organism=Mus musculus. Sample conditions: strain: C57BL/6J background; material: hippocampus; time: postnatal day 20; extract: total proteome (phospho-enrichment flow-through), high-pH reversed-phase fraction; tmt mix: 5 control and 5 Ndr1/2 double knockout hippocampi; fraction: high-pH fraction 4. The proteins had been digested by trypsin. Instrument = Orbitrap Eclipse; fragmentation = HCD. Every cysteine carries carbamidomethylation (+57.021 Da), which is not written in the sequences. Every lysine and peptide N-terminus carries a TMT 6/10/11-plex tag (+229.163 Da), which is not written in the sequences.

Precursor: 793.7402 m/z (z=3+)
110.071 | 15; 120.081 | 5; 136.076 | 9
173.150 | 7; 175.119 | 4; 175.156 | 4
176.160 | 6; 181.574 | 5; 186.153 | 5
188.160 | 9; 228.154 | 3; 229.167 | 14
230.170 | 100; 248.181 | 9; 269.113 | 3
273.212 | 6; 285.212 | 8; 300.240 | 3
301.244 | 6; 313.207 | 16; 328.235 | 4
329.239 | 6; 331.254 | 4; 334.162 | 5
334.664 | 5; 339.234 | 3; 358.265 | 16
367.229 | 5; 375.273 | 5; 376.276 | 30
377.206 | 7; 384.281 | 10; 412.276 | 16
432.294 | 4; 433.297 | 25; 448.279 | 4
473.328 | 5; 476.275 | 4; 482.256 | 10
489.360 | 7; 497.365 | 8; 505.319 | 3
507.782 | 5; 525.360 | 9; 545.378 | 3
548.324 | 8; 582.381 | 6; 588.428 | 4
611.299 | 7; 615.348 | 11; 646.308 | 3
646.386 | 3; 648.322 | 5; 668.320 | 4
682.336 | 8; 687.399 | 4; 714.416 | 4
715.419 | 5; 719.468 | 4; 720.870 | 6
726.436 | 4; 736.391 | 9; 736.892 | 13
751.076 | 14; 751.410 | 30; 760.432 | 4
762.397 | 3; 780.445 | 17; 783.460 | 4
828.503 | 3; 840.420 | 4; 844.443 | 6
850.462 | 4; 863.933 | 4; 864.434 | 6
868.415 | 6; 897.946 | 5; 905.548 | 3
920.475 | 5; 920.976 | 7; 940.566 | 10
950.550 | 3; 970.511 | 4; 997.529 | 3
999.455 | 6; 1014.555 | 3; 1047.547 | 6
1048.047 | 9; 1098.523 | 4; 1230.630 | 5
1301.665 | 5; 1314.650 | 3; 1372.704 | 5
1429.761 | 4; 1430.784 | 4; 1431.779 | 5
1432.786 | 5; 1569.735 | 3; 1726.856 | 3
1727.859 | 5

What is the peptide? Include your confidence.
M[+15.9949]VIGM[+15.9949]DVAASEFYRDGK
Match probability: 99%
Runners-up: none close

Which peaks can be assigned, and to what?
120.081 = immonium F, 136.076 = immonium Y, 230.170 = intact tag, 358.265 = y1-H2O, 376.276 = y1, 377.206 = b1, 412.276 = b2-CH4SO, 433.297 = y2, 448.279 = a2, 476.275 = b2, 507.782 = y6²⁺, 525.360 = b3-CH4SO, 548.324 = y3, 582.381 = b4-CH4SO, 646.386 = b4, 687.399 = y4-NH3, 736.391 = y11²⁺, 736.892 = y11²⁺ isotope, 844.443 = b6-CH4SO, 850.462 = y5-NH3, 997.529 = y6-NH3, 1014.555 = y6, 1230.630 = y8, 1301.665 = y9, 1372.704 = y10, 1726.856 = y14-CH4SO, 1727.859 = y14-CH4SO isotope

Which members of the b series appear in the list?
b1, b2 and b4.

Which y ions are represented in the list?
y1, y2, y3, y6, y8, y9, y10 and y11.